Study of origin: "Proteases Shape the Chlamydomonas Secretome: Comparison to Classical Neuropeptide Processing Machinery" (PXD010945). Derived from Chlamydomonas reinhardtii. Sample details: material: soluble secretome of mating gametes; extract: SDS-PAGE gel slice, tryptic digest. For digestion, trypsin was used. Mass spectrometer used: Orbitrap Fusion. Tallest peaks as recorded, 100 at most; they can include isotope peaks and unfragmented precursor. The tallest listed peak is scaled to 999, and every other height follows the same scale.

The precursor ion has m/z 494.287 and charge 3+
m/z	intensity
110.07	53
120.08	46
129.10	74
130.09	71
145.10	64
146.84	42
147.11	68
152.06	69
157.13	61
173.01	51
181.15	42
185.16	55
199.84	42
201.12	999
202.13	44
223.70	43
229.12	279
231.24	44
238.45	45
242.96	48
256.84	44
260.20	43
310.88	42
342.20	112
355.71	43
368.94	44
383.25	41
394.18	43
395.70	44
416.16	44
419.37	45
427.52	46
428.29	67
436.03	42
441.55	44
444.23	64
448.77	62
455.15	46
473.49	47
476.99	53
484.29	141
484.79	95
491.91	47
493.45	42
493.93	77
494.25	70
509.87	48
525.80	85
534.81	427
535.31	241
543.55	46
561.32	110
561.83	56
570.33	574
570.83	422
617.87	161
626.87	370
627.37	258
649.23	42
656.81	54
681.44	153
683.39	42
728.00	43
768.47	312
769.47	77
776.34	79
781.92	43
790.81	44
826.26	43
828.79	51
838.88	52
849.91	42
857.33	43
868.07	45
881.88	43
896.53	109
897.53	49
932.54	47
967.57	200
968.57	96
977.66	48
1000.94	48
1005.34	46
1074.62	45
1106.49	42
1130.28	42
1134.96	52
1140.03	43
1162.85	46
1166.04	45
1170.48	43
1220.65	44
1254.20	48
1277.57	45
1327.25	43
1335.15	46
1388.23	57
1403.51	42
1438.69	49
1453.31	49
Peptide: DLLATAQSPRPALK
How sure: 0.99
PTMs: none; Elemental formula: C65H113N19O20; Theoretical neutral mass: 1479.8409 Da; Share of listed intensity explained: 63%; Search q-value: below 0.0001; Stretches of unproven order: D1-L2, P9-R10, P11-A12
Fragment ions:
ion	m/z
y1-H2O	129.10
y1-NH3	130.09
y1	147.11
a2	201.12
a2 M+1	202.13
b2	229.12
y2	260.20
b3	342.20
y4	428.29
y8++	448.77
y9++	484.29
y9++ M+1	484.79
y10-H2O++	525.80
y10++	534.81
y10++ M+1	535.31
y11-H2O++	561.32
y11-H2O++ M+1	561.83
y11++	570.33
y11++ M+1	570.83
y12-H2O++	617.87
y12++	626.87
y12++ M+1	627.37
y6	681.44
y7	768.47
y7 M+1	769.47
y8	896.53
y8 M+1	897.53
y9	967.57
y9 M+1	968.57